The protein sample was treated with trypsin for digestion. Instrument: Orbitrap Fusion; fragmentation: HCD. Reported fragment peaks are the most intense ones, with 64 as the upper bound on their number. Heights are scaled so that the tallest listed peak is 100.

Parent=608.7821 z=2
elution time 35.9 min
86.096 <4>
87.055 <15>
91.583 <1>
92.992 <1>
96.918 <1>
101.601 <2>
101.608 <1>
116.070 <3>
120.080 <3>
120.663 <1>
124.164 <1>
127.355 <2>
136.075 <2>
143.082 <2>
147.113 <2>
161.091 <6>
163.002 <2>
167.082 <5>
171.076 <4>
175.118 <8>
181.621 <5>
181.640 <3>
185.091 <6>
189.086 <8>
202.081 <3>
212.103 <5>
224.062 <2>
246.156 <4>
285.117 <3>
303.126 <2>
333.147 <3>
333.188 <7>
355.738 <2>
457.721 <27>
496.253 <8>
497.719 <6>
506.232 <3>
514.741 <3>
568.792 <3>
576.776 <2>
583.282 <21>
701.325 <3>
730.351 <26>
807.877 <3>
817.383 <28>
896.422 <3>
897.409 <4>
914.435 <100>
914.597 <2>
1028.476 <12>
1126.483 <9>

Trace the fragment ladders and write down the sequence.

The neutral mass of the precursor (m/z 608.7821, 2+) is 1215.550 Da.

For the y series, read from the C-terminus and start from water plus a proton (19.018):
y1 175.118: +156.100 = R
y2 246.156: +71.038 = A
y3 333.188: +87.032 = S
y4 496.253: +163.065 = Y
y5 583.282: +87.029 = S
y6 730.351: +147.069 = F
y7 817.383: +87.032 = S
y8 914.435: +97.052 = P
y9 1028.476: +114.041 = N
How far from the last y ion to MH+? 188.08 = tentatively G + M, or S + T, order unknown

In the b series, reading runs from the N-terminus and begins at a proton (1.007):
b2 189.086: +188.079 = tentatively G + M, or S + T, order unknown
b3 303.126: +114.040 = N

These steps get as far as [188.079]NPSFSYSAR, leaving the gaps open.

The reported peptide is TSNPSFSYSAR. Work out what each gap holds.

TS weighs 188.080, for the gap of 188.079.
Whole peptide: calculated 1215.552 Da, measured 1215.550.

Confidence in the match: secure
Labelled peaks: y1 +R at 175.12; y2 +A at 246.16; y3 +S at 333.19; y4 +Y at 496.25; y5 +S at 583.28; y6 +F at 730.35; y7 +S at 817.38; y8 +P at 914.44; y8(2+) at 457.72; y9 +N at 1028.48; y9(2+) at 514.74; b2 +TS at 189.09; b3 +N at 303.13; y8-H2O at 896.42; y8-NH3 at 897.41; y9-NH3(2+) at 506.23; b2-H2O at 171.08; b3-H2O at 285.12; a2 at 161.09; int(PS-H2O) at 167.08; int(PS) at 185.09; int(SN) at 202.08; int(NP) at 212.10; Imm-N at 87.06; Imm-F at 120.08; Imm-Y at 136.08